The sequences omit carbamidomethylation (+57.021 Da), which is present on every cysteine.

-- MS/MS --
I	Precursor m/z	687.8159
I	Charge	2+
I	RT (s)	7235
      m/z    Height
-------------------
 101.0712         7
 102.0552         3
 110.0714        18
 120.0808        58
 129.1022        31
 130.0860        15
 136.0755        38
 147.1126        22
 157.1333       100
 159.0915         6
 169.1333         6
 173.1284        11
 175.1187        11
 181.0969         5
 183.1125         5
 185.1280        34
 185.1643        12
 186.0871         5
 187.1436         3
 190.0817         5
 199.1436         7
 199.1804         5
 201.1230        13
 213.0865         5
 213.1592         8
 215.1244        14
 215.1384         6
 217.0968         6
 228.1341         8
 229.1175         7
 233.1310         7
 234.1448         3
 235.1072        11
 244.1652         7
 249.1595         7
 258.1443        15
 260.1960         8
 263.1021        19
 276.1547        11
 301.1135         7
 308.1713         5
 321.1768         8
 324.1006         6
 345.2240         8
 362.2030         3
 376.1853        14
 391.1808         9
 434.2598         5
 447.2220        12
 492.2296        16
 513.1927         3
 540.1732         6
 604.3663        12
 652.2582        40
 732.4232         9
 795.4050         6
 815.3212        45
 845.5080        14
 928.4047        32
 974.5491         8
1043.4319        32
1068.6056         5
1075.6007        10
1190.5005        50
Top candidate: AIFDLYCTDEK
Certainty: firm, 99%
PTMs: only the fixed ones
Chemical formula: C61H91N13O21S
Calculated mass: 1373.6173 Da
Bond coverage: 9 of 10
Observed mass: 1373.617 Da
Residues whose order the peaks leave open: A1-I2
Annotation: 102.0552 = immonium E, 120.0808 = immonium F, 129.1022 = y1-H2O+, 130.0860 = y1-NH3+, 136.0755 = immonium Y, 147.1126 = y1+, 157.1333 = a2+, 185.1280 = b2+, 201.1230 = int(DL-CO), 229.1175 = int(DL), 235.1072 = int(FD-CO), 258.1443 = y2-H2O+, 263.1021 = int(FD), 276.1547 = y2+, 324.1006 = int(YC), 376.1853 = int(IFD), 391.1808 = y3+, 447.2220 = b4+, 492.2296 = y4+, 540.1732 = int(YCTD), 652.2582 = y5+, 815.3212 = y6+, 928.4047 = y7+, 1043.4319 = y8+, 1190.5005 = y9+

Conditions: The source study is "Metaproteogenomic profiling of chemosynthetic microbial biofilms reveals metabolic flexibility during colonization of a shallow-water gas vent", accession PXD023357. Recorded for this sample: organism: microbial mat metagenome (Epsilon- and Gammaproteobacteria); material: filamentous microbial biofilm; setting: shallow-water marine gas vent, about 3 m depth; extract: total protein, Laemmli buffer and urea, in-gel trypsin digest; method: label-free nanoLC-MS/MS, C18, Q Exactive HF, data-dependent acquisition. The enzyme used for digestion was trypsin.